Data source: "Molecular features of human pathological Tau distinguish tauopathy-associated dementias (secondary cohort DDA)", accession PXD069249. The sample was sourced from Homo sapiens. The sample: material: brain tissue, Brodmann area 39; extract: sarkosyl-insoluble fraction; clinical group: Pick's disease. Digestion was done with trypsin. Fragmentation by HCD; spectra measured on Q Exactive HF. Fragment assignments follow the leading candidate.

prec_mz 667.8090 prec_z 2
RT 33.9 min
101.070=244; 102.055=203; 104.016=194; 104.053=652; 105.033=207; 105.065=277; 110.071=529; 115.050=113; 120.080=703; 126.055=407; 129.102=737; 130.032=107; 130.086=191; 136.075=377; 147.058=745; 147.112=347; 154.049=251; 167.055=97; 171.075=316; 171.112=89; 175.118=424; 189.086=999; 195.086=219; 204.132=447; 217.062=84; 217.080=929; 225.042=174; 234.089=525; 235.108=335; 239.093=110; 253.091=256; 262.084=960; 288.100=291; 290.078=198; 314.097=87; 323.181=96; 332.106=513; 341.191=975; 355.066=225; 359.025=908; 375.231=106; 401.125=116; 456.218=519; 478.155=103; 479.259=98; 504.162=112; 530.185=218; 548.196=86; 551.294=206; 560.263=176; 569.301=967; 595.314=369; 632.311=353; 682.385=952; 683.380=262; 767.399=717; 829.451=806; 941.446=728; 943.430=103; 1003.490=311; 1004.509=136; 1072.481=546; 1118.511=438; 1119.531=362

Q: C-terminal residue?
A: Lysine, K.

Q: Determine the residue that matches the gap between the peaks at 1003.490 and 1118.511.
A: Spacing 115.021 -> aspartate (D), residue mass 115.027.

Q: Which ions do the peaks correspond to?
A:
- 102.055: E immonium
- 110.071: H immonium
- 120.080: F immonium
- 129.102: y1-H2O
- 130.086: y1-NH3
- 147.112: y1
- 189.086: a2
- 195.086: internal-HG
- 204.132: y2
- 217.080: b2
- 253.091: internal-DH
- 262.084: internal-DC[Propionamide]-CO
- 290.078: internal-DC[Propionamide]
- 314.097: b3-H2O
- 323.181: y3-H2O
- 332.106: b3
- 341.191: y3
- 456.218: y4
- 479.259: internal-ILDH
- 551.294: y5-H2O
- 569.301: y5
- 682.385: y6
- 829.451: y7
- 1003.490: y8
- 1118.511: y9

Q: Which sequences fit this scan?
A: SEDC[Propionamide]FILDHGK
Confidence: 99%

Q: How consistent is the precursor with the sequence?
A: The error is +4.6 ppm relative to the theoretical m/z of 667.8059.

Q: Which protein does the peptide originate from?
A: Gelsolin (GSN, P06396), residues 328 to 338 (shared; other genes: 1).

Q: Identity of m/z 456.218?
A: The m/z 456.218 peak is y4, meaning the last 4 residues (DHGK), charge 1+.